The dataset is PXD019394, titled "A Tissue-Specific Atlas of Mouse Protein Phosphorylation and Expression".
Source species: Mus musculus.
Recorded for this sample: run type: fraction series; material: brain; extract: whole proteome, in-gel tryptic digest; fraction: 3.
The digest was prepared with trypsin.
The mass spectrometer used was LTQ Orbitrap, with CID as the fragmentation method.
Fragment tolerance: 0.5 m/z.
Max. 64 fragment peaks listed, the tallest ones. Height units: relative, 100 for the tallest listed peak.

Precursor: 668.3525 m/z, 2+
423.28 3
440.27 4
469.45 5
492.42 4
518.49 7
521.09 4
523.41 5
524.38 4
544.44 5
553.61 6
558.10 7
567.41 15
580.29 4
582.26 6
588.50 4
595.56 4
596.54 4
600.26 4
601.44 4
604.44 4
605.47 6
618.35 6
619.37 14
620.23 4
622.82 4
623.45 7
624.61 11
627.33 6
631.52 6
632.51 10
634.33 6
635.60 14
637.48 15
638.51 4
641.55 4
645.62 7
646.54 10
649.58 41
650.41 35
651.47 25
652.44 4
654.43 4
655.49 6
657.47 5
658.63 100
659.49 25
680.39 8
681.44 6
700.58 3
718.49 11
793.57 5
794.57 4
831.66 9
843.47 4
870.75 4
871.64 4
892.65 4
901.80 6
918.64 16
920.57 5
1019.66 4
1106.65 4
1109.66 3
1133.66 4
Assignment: TTNTSLVTSFHK
Assignment confidence: strong, 90%
Mods: none
Calculated mass: 1334.6830 Da
Precursor mass error: +5.5 ppm
Intensity explained: 15%
Source protein: RB1-inducible coiled-coil protein 1 (Rb1cc1, Q9ESK9)
Residues: 249-260
Order not shown by the fragments: S9-K12
Ion assignments: 518.49 (y4); 619.37 (y5); 718.49 (y6); 831.66 (y7); 918.64 (y8); 1019.66 (y9); 1133.66 (y10); 567.41 (y10(2+)); 618.35 (b6); 620.23 (y5 13C)